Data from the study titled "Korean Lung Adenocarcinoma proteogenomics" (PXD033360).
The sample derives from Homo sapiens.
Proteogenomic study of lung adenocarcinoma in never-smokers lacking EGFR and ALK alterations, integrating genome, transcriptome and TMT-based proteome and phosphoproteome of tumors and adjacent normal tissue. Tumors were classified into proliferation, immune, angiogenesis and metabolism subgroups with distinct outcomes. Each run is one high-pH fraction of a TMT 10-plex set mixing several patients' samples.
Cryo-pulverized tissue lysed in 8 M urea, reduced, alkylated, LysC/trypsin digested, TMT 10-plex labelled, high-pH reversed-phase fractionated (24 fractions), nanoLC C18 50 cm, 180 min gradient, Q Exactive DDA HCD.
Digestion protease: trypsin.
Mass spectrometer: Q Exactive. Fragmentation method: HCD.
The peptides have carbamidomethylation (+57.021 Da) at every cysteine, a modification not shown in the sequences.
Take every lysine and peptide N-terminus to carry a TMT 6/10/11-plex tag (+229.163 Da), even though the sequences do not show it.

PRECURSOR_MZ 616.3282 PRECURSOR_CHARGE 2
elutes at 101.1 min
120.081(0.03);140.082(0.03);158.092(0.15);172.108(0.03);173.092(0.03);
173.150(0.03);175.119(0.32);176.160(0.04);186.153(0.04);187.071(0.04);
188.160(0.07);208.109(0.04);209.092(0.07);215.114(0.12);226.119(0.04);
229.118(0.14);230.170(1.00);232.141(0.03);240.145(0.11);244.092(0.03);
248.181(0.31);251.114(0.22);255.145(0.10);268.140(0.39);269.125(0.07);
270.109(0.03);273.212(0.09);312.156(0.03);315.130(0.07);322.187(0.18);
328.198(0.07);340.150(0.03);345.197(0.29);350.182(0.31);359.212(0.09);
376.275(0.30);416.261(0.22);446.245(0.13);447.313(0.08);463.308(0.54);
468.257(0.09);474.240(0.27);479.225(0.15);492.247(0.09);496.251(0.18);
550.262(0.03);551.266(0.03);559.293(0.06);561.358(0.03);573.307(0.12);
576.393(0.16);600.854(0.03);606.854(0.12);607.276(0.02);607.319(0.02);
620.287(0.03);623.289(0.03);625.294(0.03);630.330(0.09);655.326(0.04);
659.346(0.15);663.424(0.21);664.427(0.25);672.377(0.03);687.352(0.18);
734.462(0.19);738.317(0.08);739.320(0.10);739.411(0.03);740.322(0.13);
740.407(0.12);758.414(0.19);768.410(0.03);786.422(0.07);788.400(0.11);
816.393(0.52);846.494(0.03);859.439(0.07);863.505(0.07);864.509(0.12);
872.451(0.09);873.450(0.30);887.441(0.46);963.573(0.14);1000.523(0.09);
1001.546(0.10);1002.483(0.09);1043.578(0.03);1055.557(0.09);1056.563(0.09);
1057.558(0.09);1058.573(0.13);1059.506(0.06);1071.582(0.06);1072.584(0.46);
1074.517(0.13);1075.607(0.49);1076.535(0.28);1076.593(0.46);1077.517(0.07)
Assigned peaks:
- y(1)-NH3, 158.092
- y(1), 175.119
- y(2)-NH3, 215.114
- tag ion, 230.170
- y(2), 232.141
- internal-GGE, 244.092
- internal-GGEA, 315.130
- y(3)-NH3, 328.198
- b(1), 345.197
- y(4), 416.261
- a(2), 446.245
- b(2), 474.240
- b(3), 573.307
- precursor-H2O++, 607.319
- b(4), 630.330
- y(7), 659.346
- b(5), 687.352
- y(8)-H2O, 740.407
- y(8), 758.414
- a(6), 788.400
- b(6), 816.393
- b(8), 1000.523
Candidate sequences:
1) DEVGGEALGR - 0.99
PTMs: only the fixed ones | Monoisotopic mass: 1230.6407 Da | Share of listed intensity explained: 31% | Bonds covered: 8 of 9 | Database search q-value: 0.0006 | Measured neutral mass: 1230.642 Da